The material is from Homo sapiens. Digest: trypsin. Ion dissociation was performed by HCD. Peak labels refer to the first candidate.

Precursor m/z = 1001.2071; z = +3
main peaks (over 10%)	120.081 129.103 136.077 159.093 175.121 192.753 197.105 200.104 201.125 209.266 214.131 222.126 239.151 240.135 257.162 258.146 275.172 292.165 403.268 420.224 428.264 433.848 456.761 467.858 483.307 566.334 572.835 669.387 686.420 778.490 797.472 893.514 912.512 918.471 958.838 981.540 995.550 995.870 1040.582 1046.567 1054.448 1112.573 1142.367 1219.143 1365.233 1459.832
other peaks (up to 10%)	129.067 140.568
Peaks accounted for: y2 +QK 275.172 | y3 +K 403.268 | y4 +Y 566.334 | y6 +LV 778.490 | y7 +D 893.514 | y8 +F 1040.582 | b2 +GR 214.131 | b5 +VGL 483.307 | b6 +W 669.387 | b8 +KD 912.512 | b8(2+) 456.761 | b13 1459.832 | b19(2+) 1112.573 | y1-H2O 129.103 | y2-H2O 257.162 | y2-NH3 258.146 | b2-NH3 197.105 | int. TV 201.125 | int. YK 292.165 | int. YKQ 420.224 | immonium F 120.081 | immonium Y 136.077 | immonium W 159.093
Match: GRVGLWKDIFTVSMNEKFDLVYKQK (prob. 99%)
Precursor mass error: +3.3 ppm
Backbone bonds with an ion: 11 of 24
Protein match: Sulfotransferase 4A1 (SULT4A1, Q9BR01)
Protein's organism: Homo sapiens
Observed mass: 3000.599 Da
Stretches of unproven order: G1-R2, V3-L5, K7-D8, I9-S13, M14-K17, L20-V21, Q24-K25